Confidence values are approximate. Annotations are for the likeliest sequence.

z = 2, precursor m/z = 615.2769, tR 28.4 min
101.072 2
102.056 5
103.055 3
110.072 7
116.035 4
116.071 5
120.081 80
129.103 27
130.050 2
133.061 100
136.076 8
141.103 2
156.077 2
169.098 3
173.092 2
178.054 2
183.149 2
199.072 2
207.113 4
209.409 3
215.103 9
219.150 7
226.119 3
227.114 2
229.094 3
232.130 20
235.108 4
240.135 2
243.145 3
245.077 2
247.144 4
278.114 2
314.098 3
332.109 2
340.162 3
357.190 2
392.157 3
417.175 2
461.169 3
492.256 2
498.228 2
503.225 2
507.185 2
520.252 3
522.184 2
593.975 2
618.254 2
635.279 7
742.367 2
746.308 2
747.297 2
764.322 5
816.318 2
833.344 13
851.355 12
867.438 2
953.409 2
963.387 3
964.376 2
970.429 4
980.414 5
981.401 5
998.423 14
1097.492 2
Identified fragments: y1 +N 133.061; y2 +V 232.130; b2 +KN 243.145; b3 +N 357.190; b4 +Y 520.252; b5 +D 635.279; b6 +E 764.322; b7 +S 851.355; b8 +F 998.423; b9 +V 1097.492; y1-NH3 116.035; y2-NH3 215.103; b2-NH3 226.119; b3-NH3 340.162; b4-NH3 503.225; b5-NH3 618.254; b6-H2O 746.308; b6-NH3 747.297; b7-H2O 833.344; b7-H2O^2 417.175; b8-H2O 980.414; b8-NH3 981.401; a4 492.256; a8 970.429; SF-CO internal 207.113; FV-CO internal 219.150; NN internal 229.094; SF internal 235.108; DE internal 245.077; FV internal 247.144; NY internal 278.114; DES-H2O internal 314.098; DES internal 332.109; NNY internal 392.157; NNYD internal 507.185; NYDE internal 522.184; imm E 102.056; imm F 120.081; imm Y 136.076
ID: KNNYDESFVN (0.99)
PTMs: none | Elemental formula: C53H76N14O20 | Backbone bonds with an ion: 8 of 9 | Observed mass: 1228.539 Da | Order not fixed by the main ion series: K1-N2

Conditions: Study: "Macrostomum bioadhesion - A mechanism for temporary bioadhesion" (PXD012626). Sample origin: Macrostomum lignano. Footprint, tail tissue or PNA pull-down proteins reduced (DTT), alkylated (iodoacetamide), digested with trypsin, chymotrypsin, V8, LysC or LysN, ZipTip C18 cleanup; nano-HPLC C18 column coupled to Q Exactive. Proteins were subjected to digestion with Lys-N. The instrument in this experiment was Q Exactive; ions were fragmented by HCD.